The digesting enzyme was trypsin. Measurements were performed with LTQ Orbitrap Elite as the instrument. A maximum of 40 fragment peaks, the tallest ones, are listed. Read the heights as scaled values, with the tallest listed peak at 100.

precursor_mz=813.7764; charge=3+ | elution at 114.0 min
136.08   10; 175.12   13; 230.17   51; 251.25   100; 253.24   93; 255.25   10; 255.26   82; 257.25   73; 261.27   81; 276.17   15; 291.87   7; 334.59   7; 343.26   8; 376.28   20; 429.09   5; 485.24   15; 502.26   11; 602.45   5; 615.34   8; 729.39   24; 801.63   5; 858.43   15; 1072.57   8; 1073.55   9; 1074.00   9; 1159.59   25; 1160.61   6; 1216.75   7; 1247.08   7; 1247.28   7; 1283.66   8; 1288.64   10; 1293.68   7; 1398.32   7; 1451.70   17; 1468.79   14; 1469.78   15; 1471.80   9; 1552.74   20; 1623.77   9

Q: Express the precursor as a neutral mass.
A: 2438.307 Da = 3 × (m/z − 1.00728).

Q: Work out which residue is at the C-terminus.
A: R, arginine.

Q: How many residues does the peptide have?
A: 18 residues long.

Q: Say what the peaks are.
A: 175.12 is y1 | 276.17 is y2 | 502.26 is y4 | 615.34 is y5 | 729.39 is y6 | 858.43 is y7 | 1072.57 is y9 | 1159.59 is y10 | 1288.64 is y11 | 1451.70 is y12 | 1552.74 is y13 | 1623.77 is y14 | 1468.79 is b10 | 485.24 is y4-NH3 | 136.08 is imm(Y) | 230.17 is whole tag

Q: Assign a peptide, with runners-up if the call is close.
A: (tmt)-SAK(tmt)AATYESTIENLPETR
P(correct): 0.99